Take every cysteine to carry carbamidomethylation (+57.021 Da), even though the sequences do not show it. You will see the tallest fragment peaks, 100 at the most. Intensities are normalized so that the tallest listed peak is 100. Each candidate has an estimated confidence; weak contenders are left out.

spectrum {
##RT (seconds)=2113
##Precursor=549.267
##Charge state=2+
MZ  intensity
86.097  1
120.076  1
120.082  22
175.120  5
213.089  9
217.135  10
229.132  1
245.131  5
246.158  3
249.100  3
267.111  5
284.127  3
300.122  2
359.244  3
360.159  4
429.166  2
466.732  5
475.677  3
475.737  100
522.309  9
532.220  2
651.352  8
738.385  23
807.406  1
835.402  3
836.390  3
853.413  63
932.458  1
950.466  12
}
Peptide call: FPN(deam)SEYIAR (0.99)
Calculated mass: 1096.5189 Da | Bond coverage: 8 of 8 | Measured neutral mass: 1096.519 Da
Fragment ions:
- 86.097: immonium L/I
- 120.082: immonium F
- 175.120: y1
- 213.089: PN(deam) internal
- 217.135: a2
- 229.132: y2-NH3
- 245.131: b2
- 246.158: y2
- 300.122: PN(deam)S internal
- 359.244: y3
- 360.159: b3
- 429.166: PN(deam)SE internal
- 466.732: y8-H2O++
- 475.737: y8++
- 522.309: y4
- 651.352: y5
- 738.385: y6
- 835.402: y7-H2O
- 836.390: y7-NH3
- 853.413: y7
- 932.458: y8-H2O
- 950.466: y8

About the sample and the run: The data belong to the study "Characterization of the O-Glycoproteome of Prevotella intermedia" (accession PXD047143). Sample organism: Prevotella intermedia ATCC 25611 = DSM 20706. Conditions of this sample: strain: ATCC 25611. Proteolysis was carried out with trypsin. The measurements were made on Orbitrap Fusion Lumos.